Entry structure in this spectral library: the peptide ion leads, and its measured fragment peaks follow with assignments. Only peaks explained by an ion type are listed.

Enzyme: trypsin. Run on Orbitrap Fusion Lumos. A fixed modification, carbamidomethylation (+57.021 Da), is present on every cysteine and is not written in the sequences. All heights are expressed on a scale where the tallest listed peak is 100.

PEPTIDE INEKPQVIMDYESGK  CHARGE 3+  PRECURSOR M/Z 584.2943
147.112 38 y1
187.107 20 y2-NH3
204.134 18 y2
228.134 19 b2
291.166 38 y3
325.188 32 int(PQV)
438.273 27 int(PQVI)
633.808 24 y11 2+
697.859 22 y12 2+
698.306 49 y6
710.387 22 b6
809.456 48 b7
819.402 38 y14 2+
829.346 94 y7
942.431 57 y8
1041.502 25 y9
1266.615 100 y11
Confidence: confident, 99%

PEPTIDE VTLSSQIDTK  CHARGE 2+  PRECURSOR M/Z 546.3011
129.102 26 y1-H2O
130.086 6 y1-NH3
147.113 12 y1
173.128 64 a2
183.113 22 b2-H2O
187.144 23 int(TL-CO)
197.129 3 int(TL-H2O)
201.123 47 b2
215.139 12 int(TL)
216.098 6 int(SQ)
230.150 4 y2-H2O
248.161 24 y2
296.197 11 b3-H2O
303.130 6 int(SSQ)
363.188 19 y3
416.213 8 int(LSSQ)
444.210 4 int(SQID)
476.271 12 y4
604.330 7 y5
691.361 34 y6
760.383 8 y7-H2O
761.374 4 y7-NH3
778.392 100 y7
873.466 7 y8-H2O
891.476 85 y8
974.516 5 y9-H2O
992.523 32 y9
Confidence: confident, 99%